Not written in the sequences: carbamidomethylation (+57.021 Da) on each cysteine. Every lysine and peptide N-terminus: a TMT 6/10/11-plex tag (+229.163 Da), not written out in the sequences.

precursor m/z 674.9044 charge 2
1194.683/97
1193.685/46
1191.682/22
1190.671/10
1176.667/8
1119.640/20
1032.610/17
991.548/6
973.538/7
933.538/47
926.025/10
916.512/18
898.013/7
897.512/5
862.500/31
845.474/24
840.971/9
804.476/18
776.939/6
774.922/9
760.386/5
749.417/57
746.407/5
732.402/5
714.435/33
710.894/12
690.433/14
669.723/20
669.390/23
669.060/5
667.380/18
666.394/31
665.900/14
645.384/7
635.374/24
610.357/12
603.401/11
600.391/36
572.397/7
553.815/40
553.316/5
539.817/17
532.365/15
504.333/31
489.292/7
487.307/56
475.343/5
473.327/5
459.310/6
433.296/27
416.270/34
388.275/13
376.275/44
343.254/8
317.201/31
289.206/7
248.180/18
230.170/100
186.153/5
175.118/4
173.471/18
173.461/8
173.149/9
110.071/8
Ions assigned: 376.28 [y1]; 433.30 [y2]; 504.33 [y3]; 635.37 [y4]; 749.42 [y5]; 862.50 [y6]; 933.54 [y7]; 1032.61 [y8]; 317.20 [b1]; 416.27 [b2]; 487.31 [b3]; 600.39 [b4]; 714.44 [b5]; 845.47 [b6]; 916.51 [b7]; 973.54 [b8]; 289.21 [a1]; 388.28 [a2]; 459.31 [a3]; 572.40 [a4]; 665.90 [parent-H2O^2]; 666.39 [parent-NH3^2]; 230.17 [whole tag]
First choice: SVAINMAGK 99%
Chemical formula: C53[13C]8H107N13[15N]2O16S; Explained intensity: 54%; Organism: Chaetomium thermophilum; Neutral mass: 1347.794 Da; Order taken from the database: none

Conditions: Taxonomy: Thermochaetoides thermophila. Recorded for this sample: strain: CGMCC 3.17990; material: mycelium; medium: CCM medium; time: 3 days growth; temperature: 30, 50 and 55 °C mixed in one TMT set; fraction: 3. The sample was digested using trypsin. Which instrument and fragmentation? Q Exactive Plus and HCD.